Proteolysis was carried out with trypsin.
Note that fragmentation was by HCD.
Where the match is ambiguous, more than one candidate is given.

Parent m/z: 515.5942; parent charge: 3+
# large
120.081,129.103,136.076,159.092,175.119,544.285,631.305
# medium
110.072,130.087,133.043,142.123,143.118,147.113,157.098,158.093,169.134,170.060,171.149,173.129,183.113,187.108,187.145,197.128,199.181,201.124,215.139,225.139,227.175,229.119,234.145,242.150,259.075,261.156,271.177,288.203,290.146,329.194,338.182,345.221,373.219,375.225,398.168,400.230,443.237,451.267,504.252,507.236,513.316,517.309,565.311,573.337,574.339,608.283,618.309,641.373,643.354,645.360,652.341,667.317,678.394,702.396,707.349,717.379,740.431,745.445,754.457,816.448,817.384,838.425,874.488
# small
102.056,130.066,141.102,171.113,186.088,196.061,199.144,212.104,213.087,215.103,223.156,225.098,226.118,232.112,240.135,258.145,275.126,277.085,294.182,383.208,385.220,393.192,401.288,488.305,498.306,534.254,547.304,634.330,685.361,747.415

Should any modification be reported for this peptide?
Yes, specifically carbamidomethylation on C7 and oxidation on M12.

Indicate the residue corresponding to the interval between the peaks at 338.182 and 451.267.
The gap comes to 113.085. The residue that fits is leucine or isoleucine (L/I), residue mass 113.084.

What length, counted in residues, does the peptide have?
A total of 13 residues.

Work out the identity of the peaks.
110.072 [immonium H] | 133.043 [immonium C(cam)] | 158.093 [y1-NH3] | 173.129 [a2] | 175.119 [y1] | 183.113 [b2-H2O] | 201.124 [b2] | 329.194 [y3-CH4SO] | 338.182 [b3] | 393.192 [y3] | 443.237 [y4-CH4SO] | 451.267 [b4] | 507.236 [y4] | 544.285 [y5-CH4SO] | 547.304 [b5-H2O] | 565.311 [b5] | 608.283 [y5] | 643.354 [y6-CH4SO] | 678.394 [b6] | 707.349 [y6] | 838.425 [b7]

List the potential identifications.
1) LSHLNLC(cam)VTNAM(ox)R [near certain]

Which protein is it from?
Chitobiosyldiphosphodolichol beta-mannosyltransferase (ALG1, Q9BT22, Homo sapiens), residues 188 to 200.

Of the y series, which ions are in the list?
y1, y3, y4, y5 and y6.

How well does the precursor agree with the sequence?
Error +0.6 ppm vs. calculated m/z 515.5939.

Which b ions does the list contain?
b2, b3, b4, b5, b6 and b7.